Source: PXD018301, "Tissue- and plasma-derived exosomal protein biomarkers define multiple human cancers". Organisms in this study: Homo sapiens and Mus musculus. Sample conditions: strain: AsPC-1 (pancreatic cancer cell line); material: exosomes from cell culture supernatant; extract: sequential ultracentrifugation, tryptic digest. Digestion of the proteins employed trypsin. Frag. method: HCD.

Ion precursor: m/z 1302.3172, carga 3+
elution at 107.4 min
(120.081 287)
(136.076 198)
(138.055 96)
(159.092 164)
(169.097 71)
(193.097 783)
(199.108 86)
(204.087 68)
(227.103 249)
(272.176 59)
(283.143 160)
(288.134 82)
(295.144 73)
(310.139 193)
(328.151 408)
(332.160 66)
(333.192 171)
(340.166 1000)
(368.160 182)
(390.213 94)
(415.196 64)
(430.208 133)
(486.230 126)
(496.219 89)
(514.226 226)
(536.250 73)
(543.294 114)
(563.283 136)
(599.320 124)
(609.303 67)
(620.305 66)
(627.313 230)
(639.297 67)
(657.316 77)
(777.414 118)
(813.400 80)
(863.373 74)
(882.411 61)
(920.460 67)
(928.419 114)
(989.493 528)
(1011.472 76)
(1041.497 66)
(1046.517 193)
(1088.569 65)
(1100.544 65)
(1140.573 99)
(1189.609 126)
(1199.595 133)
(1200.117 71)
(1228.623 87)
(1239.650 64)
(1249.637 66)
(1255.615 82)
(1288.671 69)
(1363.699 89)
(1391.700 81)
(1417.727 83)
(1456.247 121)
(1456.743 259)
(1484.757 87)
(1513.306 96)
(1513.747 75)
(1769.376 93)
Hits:
  [+57.0215]-YFPETWIWDLVVVSSSGVHEVEVTVPDTITEWK	0.40
  other	0.60
Precursor neutral mass: 3903.930 Da
Annotation: 333.192 y2 | 563.283 y4 | 777.414 y6 | 989.493 y8 | 1088.569 y9 | 1189.609 y10 | 1288.671 y11 | 1417.727 y12 | 1100.544 y20(2+) | 1199.595 y22(2+) | 1456.247 y26(2+) | 1769.376 y31(2+) | 368.160 b2 | 863.373 b6-H2O | 193.097 a1 | 340.166 a2 | 199.108 internal PE-CO | 227.103 internal PE | 288.134 internal TW | 310.139 internal PET-H2O | 328.151 internal PET | 415.196 internal IWD | 514.226 internal PETW | 627.313 internal PETWI | 120.081 immonium F | 136.076 immonium Y | 159.092 immonium W | 1456.743 y26(2+) isotope